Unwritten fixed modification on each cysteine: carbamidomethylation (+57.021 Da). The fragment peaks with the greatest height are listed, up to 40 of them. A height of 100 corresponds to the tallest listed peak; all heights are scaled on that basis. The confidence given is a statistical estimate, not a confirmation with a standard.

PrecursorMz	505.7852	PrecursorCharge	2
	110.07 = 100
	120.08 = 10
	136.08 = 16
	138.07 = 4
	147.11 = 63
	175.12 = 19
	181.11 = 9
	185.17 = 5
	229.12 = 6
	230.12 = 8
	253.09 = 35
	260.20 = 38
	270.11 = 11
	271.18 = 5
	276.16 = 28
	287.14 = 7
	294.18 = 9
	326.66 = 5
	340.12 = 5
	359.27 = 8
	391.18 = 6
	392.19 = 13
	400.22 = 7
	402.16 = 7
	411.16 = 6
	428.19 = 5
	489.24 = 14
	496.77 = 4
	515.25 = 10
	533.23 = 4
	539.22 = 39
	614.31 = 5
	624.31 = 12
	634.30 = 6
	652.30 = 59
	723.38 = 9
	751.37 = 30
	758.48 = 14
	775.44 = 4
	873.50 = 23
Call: HDSAQLVLK
ID confidence: secure
PTMs: none | Calculated mass: 1009.5556 Da | Precursor error: +0.2 ppm | Intensity explained: 73% | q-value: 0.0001 | Protein match: Disintegrin and metalloproteinase domain-containing protein 9 (ADAM9, Q13443) | Location: 298-306 | Protein's organism: Homo sapiens | Order not shown by the fragments: none
Fragment matches: 147.11: y1, 260.20: y2, 359.27: y3, 758.48: y7, 873.50: y8, 253.09: b2, 340.12: b3, 411.16: b4, 539.22: b5, 270.11: b5^2+, 652.30: b6, 326.66: b6^2+, 751.37: b7, 634.30: b6-H2O, 624.31: a6, 723.38: a7, 287.14: SAQ internal, 400.22: SAQL internal, 402.16: DSAQ internal, 110.07: Imm-H

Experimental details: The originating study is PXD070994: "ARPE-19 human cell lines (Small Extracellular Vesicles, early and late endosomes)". The analysed material came from Homo sapiens. Experimental condition: strain: ARPE-19; material: small extracellular vesicles. The digesting enzyme was trypsin. The instrument used was Q Exactive HF.